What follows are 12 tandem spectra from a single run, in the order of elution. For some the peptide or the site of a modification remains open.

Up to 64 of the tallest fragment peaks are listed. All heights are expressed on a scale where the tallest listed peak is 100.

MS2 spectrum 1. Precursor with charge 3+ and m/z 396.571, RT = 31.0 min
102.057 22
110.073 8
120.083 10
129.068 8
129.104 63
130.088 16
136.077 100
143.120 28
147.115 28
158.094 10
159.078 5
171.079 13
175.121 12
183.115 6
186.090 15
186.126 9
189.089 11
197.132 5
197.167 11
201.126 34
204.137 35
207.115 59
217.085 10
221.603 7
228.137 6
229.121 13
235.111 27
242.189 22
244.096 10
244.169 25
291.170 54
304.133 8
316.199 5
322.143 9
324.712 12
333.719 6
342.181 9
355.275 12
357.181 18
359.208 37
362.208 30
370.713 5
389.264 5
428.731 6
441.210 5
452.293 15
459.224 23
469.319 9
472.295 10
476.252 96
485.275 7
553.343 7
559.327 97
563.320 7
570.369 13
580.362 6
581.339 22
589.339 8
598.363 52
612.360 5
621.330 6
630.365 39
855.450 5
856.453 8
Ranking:
  KIINEINASGK at M+1 - 0.99
Matched peaks:
mz,ion
476.252,y5
129.104,y1-H2O
291.170,y3
598.363,b5
204.137,y2
362.208,y4
147.115,y1
459.224,y5-NH3
581.339,b5-NH3
102.057,E immonium
242.189,b2
357.181,INE internal
130.088,y1-NH3
452.293,b4-NH3
570.369,a5
355.275,b3
186.126,y2-H2O
469.319,b4
589.339,y6

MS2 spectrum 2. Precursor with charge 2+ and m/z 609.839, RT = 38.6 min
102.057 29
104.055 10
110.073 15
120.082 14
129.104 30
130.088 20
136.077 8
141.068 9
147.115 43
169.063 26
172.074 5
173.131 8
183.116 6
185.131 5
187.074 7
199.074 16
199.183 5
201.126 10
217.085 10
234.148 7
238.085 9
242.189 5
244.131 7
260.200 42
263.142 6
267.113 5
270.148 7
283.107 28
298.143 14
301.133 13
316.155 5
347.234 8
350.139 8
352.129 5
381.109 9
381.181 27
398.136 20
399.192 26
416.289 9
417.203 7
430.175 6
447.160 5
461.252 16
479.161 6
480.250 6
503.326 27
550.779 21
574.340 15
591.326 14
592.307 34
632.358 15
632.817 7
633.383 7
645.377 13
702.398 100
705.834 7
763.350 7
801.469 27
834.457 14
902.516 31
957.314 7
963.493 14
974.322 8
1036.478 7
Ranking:
  ESVTVGAIAQSR at M+1 - 0.99
Matched peaks:
mz,ion
702.398,y7
902.516,y9
102.057,a1
801.469,y8
399.192,b4-H2O
199.074,b2-H2O
461.252,y4
574.340,y5
298.143,b3-H2O
645.377,y6
217.085,b2
417.203,b4
316.155,b3

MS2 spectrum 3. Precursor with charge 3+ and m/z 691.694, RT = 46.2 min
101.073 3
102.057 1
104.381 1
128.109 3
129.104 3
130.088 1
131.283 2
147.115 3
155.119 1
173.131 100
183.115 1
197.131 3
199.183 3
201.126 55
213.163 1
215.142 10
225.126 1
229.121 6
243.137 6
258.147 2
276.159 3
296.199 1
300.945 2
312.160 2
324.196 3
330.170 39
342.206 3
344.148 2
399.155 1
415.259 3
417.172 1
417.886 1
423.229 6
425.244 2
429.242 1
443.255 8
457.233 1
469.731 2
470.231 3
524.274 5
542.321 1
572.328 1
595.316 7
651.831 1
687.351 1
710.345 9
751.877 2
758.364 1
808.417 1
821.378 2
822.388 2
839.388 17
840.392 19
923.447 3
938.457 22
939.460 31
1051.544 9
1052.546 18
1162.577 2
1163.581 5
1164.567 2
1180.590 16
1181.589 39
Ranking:
  LIDDLEAGGYIGPADGSRPR at M+1 - 0.85
Matched peaks:
mz,ion
342.206,b3
324.196,b3-H2O
199.183,a2
923.447,y18++
751.877,y15++
102.057,E immonium
808.417,y16++
687.351,y6
651.831,y13++
457.233,b4
572.328,y5

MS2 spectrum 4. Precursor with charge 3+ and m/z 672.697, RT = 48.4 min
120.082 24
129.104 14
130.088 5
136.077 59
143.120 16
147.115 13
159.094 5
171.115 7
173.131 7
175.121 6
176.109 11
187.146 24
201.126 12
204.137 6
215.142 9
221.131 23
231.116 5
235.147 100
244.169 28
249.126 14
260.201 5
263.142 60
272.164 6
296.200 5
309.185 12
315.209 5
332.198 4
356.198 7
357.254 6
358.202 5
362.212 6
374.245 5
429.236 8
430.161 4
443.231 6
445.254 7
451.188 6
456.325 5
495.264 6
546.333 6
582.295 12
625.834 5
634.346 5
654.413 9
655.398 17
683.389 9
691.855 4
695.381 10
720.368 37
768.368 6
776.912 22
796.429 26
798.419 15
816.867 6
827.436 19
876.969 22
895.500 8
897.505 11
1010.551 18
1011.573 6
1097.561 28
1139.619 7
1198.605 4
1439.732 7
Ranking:
  YVVTIGDQELVDHTANIK at M+1 - 0.99
Matched peaks:
mz,ion
235.147,a2
263.142,b2
136.077,Y immonium
720.368,y13++
187.146,TI-CO internal
776.912,y14++
876.969,y16++
827.436,y15++
143.120,IG-CO internal
798.419,y7
129.104,y1-H2O
147.115,y1
201.126,VT internal
683.389,y6
215.142,TI internal
1139.619,y10
1439.732,y13
171.115,IG internal
445.254,b4-H2O
173.131,VT-CO internal
362.212,b3
272.164,TIG internal
546.333,y5
130.088,y1-NH3
625.834,y11-NH3++
260.201,y2
634.346,y11++
374.245,y3
430.161,GDQE internal
691.855,y12++

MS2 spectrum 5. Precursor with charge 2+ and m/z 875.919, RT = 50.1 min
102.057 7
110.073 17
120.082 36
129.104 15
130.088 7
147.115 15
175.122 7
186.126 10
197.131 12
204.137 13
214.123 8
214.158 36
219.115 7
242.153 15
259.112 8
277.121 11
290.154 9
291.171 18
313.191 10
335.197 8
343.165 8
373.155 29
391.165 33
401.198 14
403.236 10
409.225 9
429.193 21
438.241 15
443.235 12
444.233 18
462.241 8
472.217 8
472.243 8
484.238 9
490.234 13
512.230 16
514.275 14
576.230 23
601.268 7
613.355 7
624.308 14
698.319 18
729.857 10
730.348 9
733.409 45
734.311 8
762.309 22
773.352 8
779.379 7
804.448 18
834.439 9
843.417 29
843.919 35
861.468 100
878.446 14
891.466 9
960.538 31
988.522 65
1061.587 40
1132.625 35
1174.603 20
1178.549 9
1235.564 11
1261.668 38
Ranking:
  AGYHM[Oxidation]WPGPLGEFSGK at M+1 - 0.99
Matched peaks:
mz,ion
988.522,y10
120.082,F immonium
843.919,parent-CH4SO++ M+1
843.417,parent-CH4SO++
576.230,b5
762.309,b6
429.193,b4
1174.603,y11
291.171,y3
110.073,H immonium
512.230,b5-CH4SO
129.104,y1-H2O
438.241,y4
147.115,y1
624.308,y6
401.198,a4
204.137,y2
729.857,y13++
186.126,y2-H2O
891.466,y9
834.439,y8
102.057,E immonium
130.088,y1-NH3

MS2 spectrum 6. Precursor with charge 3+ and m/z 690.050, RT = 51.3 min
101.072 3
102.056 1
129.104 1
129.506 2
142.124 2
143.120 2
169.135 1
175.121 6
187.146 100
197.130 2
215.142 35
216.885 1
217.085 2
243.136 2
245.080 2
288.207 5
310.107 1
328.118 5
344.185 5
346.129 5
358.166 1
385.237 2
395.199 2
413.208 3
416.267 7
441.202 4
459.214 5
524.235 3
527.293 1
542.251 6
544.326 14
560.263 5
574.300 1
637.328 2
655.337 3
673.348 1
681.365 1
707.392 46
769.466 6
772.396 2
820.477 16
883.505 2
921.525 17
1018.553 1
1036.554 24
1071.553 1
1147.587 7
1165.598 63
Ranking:
  EKASGADILEGLNPAQQVVK at M+1 - 0.55
Matched peaks:
mz,ion
769.466,y7
101.072,Q immonium
883.505,y8
385.237,y7++
772.396,b8
1071.553,b11
102.056,a1
129.104,y1-H2O

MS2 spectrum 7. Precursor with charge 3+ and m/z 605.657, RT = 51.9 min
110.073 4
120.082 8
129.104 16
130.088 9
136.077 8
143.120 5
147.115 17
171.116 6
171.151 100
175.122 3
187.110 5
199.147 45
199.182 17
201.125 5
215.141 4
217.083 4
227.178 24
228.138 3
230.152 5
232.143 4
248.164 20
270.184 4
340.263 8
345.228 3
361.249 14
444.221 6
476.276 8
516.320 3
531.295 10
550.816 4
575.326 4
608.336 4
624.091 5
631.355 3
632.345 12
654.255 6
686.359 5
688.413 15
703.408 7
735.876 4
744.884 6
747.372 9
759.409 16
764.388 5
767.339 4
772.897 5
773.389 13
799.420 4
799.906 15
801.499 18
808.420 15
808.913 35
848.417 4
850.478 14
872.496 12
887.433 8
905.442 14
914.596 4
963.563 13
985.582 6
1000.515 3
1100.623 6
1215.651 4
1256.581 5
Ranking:
  VVAGGTDN[Deamidated]HLFNLDLTK - 0.99
Matched peaks:
mz,ion
171.151,a2
199.147,b2
808.913,y15++
248.164,y2
147.115,y1
129.104,y1-H2O
799.906,y15-H2O++
850.478,y7
361.249,y3
773.389,y14++
963.563,y8
130.088,y1-NH3
120.082,F immonium
476.276,y4
703.408,y6
1100.623,y9
744.884,y13++
171.116,VA internal
764.388,y14-H2O++
143.120,VA-CO internal
230.152,y2-H2O
608.336,y10++
270.184,b3
1215.651,y10
550.816,y9++
110.073,H immonium
217.083,TD internal
215.141,LT internal
735.876,y13-H2O++
228.138,NL internal

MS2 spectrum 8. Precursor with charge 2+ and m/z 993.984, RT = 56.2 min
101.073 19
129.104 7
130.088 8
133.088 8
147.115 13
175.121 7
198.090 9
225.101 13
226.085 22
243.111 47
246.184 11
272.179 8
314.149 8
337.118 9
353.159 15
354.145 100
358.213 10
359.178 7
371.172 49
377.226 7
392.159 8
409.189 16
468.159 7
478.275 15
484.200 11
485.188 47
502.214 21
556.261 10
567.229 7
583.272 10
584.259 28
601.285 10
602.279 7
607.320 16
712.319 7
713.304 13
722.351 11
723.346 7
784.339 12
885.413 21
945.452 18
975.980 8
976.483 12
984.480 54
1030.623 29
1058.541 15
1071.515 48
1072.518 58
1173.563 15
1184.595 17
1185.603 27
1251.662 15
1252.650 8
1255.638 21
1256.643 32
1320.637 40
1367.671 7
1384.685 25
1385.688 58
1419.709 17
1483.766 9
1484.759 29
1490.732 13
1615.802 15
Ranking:
  QNQMVEAISVYDETMVK at M+2 - 0.99
Matched peaks:
mz,ion
354.145,b3-NH3
1385.688,y12 M+1
1072.518,y9 M+1
984.480,y8
371.172,b3
1071.515,y9
243.111,b2
485.188,b4-NH3
1256.643,y11 M+1
584.259,b5-NH3
1185.603,y10 M+1
1384.685,y12
226.085,b2-NH3
1255.638,y11
502.214,b4
885.413,y7
101.073,a1
1184.595,y10
607.320,y5
353.159,b3-H2O
478.275,y4
147.115,y1
713.304,b6-NH3
225.101,b2-H2O
784.339,b7-NH3
246.184,y2
484.200,b4-H2O
722.351,y6
601.285,b5
583.272,b5-H2O
130.088,y1-NH3
129.104,y1-H2O
377.226,y3
712.319,b6-H2O
359.178,QMV internal

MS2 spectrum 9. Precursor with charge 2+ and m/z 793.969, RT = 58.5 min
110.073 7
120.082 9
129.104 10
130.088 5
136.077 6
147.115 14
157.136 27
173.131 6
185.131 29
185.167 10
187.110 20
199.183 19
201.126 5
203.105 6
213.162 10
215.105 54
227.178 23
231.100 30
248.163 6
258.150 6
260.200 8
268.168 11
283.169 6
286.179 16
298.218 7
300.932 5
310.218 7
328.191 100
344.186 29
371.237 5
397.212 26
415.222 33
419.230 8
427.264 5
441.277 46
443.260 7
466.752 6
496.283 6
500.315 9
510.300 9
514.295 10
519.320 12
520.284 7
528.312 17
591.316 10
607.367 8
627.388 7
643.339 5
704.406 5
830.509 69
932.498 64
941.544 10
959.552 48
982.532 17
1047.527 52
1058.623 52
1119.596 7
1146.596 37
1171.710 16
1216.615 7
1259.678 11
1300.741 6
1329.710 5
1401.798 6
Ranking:
  AITELVEPTISALTK at M+1 - 0.99
Matched peaks:
mz,ion
830.509,y8
1058.623,y10
959.552,y9
415.222,b4
344.186,ITE internal
185.131,b2
157.136,a2
397.212,b4-H2O
528.312,b5
1171.710,y11
286.179,b3
147.115,y1
519.320,y5
268.168,b3-H2O
941.544,y9-H2O
129.104,y1-H2O
510.300,b5-H2O
500.315,a5
1300.741,y12
1401.798,y13
248.163,y2
130.088,y1-NH3

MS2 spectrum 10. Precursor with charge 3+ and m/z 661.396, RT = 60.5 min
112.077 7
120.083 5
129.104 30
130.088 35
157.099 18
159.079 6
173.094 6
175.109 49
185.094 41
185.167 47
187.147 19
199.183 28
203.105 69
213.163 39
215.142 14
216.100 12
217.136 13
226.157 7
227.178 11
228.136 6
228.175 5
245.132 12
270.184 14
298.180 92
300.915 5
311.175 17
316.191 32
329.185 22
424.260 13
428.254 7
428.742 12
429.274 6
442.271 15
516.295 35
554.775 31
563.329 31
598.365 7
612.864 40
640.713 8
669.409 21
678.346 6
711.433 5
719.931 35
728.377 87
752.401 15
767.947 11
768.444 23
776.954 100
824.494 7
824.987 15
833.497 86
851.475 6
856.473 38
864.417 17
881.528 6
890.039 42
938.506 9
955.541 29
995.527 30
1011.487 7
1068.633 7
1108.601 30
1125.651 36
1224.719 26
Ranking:
  TTIINTIVGLVKPDGGQVR at M+1 - 0.99
Matched peaks:
mz,ion
776.954,y15++
298.180,b3-H2O
728.377,y7
833.497,y16++
203.105,b2
175.109,a2
185.167,IV-CO internal
890.039,y17++
185.094,b2-H2O
612.864,y12++
213.163,IV internal
856.473,y8
1125.651,y11
719.931,y14++
516.295,y5
316.191,b3
563.329,y11++
129.104,VG-CO internal
955.541,y9
199.183,II-CO internal
1224.719,y12
768.444,y15-NH3++
329.185,INT internal
669.409,y13++
187.147,TI-CO internal
157.099,VG internal
311.175,INT-H2O internal
824.987,y16-NH3++
442.271,TIIN internal
215.142,TI internal
270.184,IVG internal
428.742,y8++
216.100,NT internal
227.178,II internal
767.947,y15-H2O++
428.254,NTIV internal
1068.633,y10
824.494,y16-H2O++
226.157,KP internal
429.274,b4
228.136,IN internal
881.528,y17-NH3++
228.175,VK internal

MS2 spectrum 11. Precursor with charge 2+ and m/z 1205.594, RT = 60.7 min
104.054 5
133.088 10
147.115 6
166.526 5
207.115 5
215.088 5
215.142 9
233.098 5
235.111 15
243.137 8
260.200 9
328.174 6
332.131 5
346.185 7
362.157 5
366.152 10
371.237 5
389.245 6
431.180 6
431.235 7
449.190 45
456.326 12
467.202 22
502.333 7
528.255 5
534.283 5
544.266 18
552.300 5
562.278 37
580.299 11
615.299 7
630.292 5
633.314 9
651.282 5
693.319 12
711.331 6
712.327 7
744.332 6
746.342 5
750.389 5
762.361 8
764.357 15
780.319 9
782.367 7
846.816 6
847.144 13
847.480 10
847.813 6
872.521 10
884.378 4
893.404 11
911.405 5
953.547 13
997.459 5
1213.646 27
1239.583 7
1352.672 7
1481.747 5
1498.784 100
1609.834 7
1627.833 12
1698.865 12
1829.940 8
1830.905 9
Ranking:
  SFMTIMAEPSTPEDQELLELK at M+1 - 0.99
Matched peaks:
mz,ion
1498.784,y13
449.190,b4-H2O
562.278,b5-H2O
1213.646,y10
467.202,b4
764.357,b7-H2O
235.111,b2
1698.865,y15
693.319,b6-H2O
1627.833,y14
893.404,b8-H2O
872.521,y7
366.152,b3
260.200,y2
215.142,TI internal
243.137,EL internal
502.333,y4
712.327,PEDQEL internal
782.367,b7
346.185,MTI internal
711.331,b6
328.174,MTI-H2O internal
147.115,y1
389.245,y3
215.088,MT-H2O internal
207.115,a2
371.237,y3-H2O
911.405,b8
1481.747,y13-NH3
233.098,MT internal
332.131,MAE internal
104.054,M immonium

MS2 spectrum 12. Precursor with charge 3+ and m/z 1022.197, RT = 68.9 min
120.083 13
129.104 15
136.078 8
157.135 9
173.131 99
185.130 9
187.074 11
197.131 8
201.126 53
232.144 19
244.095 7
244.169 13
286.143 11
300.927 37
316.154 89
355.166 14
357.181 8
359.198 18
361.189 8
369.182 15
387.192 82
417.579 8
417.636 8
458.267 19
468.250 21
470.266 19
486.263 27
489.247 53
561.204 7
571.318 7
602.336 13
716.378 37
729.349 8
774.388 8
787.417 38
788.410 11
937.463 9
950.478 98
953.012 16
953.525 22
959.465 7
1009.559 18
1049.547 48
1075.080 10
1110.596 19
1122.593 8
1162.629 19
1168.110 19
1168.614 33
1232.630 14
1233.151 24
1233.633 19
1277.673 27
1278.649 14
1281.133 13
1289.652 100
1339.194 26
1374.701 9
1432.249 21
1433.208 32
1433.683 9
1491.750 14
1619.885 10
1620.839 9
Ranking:
  SLDAVNEDAMITALKDVDIVYANIGAEGR at M+1 - 0.99
Matched peaks:
mz,ion
1289.652,y24++
173.131,a2
950.478,y9
316.154,b3
387.192,b4
489.247,y5
201.126,b2
1049.547,y10
787.417,y8
716.378,y7
1168.614,y22++ M+1
1277.673,y12
486.263,b5
1339.194,y25++
1432.249,y27++
468.250,b5-H2O
458.267,a5
232.144,y2
1110.596,y21++
1162.629,y11
1168.110,y22++
1009.559,y19++
359.198,a4
953.012,y18++
369.182,b4-H2O
1491.750,y14
1232.630,y23++
602.336,y6
1281.133,y24-NH3++
286.143,DAV internal
187.074,DA internal
1075.080,y20++
1619.885,y15
1374.701,y26++
185.130,AL internal
157.135,AL-CO internal
361.189,y3
136.078,Y immonium
729.349,b7
244.095,NE internal

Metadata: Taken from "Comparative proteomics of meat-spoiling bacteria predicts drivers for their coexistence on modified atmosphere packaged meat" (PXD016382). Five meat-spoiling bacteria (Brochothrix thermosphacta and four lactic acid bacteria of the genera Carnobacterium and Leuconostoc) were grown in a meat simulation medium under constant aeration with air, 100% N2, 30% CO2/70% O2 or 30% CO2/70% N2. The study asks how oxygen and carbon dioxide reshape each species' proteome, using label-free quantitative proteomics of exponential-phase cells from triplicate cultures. The digesting enzyme was trypsin. The fragmentation method was HCD, and the measurements were made on Q Exactive HF-X.